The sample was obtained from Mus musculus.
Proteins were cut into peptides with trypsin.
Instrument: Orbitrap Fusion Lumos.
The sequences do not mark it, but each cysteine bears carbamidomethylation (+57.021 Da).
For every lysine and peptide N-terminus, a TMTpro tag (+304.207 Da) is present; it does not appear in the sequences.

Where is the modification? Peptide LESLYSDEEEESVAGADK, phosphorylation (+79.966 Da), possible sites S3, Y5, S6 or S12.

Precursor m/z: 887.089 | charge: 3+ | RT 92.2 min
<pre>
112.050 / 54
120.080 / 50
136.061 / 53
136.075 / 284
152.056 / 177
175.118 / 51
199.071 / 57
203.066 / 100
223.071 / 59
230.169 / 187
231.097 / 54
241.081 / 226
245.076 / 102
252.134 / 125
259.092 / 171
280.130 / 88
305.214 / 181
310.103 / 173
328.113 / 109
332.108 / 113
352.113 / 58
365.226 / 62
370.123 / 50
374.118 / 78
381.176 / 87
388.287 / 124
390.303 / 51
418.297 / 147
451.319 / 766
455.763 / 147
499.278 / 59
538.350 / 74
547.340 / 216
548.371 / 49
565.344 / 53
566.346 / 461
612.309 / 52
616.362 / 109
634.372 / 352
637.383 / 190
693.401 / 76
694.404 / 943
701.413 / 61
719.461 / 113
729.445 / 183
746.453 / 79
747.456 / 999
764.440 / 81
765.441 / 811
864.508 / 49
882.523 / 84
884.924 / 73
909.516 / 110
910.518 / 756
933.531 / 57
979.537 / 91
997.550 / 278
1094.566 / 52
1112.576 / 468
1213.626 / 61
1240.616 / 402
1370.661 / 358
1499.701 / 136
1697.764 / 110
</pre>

The position is S12, as in LESLYSDEEEES(ph)VAGADK. When tested against b6 at 997.550, b7 at 1112.576 and b9 at 1370.661, the placement at S12 holds and the placement at S6 does not. Agreement with b5 at 910.518, b7 at 1112.576 and b9 at 1370.661 is found for S12 but not for Y5. b4 at 747.456, b5 at 910.518 and b7 at 1112.576: consistent with S12, not with S3.

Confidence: near certain
Annotation: 136.075: imm. Y | 203.066: int(SD) | 231.097: int(EE-CO) | 241.081: int(EE-H2O) | 245.076: int(DE) | 259.092: int(EE) | 305.214: tag ion | 332.108: int(SDE) | 374.118: int(DEE) | 390.303: a1 | 418.297: b1 | 451.319: y1 | 547.340: b2 | 566.346: y2 | 616.362: b3-H2O | 634.372: b3 | 637.383: y3 | 694.404: y4 | 719.461: a4 | 729.445: b4-H2O | 747.456: b4 | 765.441: y5 | 864.508: y6 | 882.523: a5 | 910.518: b5 | 933.531: y7-H3PO4 | 979.537: b6-H2O | 997.550: b6 | 1094.566: b7-H2O | 1112.576: b7 | 1370.661: b9 | 1499.701: b10 | 1697.764: b12-H3PO4